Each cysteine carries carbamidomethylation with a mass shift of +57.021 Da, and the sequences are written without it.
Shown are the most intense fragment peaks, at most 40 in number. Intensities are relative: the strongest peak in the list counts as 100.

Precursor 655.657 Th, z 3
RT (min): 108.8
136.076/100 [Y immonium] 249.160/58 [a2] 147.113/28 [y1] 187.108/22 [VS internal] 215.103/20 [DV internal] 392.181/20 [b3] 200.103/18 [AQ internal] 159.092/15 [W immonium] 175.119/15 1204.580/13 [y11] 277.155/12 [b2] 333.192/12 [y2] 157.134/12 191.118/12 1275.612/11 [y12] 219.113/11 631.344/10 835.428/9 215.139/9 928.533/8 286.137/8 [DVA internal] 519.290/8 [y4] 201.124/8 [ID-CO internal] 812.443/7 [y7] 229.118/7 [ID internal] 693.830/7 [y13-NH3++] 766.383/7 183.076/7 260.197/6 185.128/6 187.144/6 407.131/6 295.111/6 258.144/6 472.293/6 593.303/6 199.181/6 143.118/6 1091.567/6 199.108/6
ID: YIDVAQAGGYDGHVSVWK
Certainty: very likely, 90%
Alternatives: -
Molecular formula: C90H129N23O27; Share of listed intensity explained: 68%; Bonds covered: 8 of 17; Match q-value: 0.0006; Organism: Caenorhabditis elegans; Order not fixed by the main ion series: Y1-I2, V4-Q6, G8-D11, G12-V14, S15-V16

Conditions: The study's record names Caenorhabditis elegans and Homo sapiens. Protease used: trypsin. Fragment spectra were generated by HCD and measured on Q Exactive HF.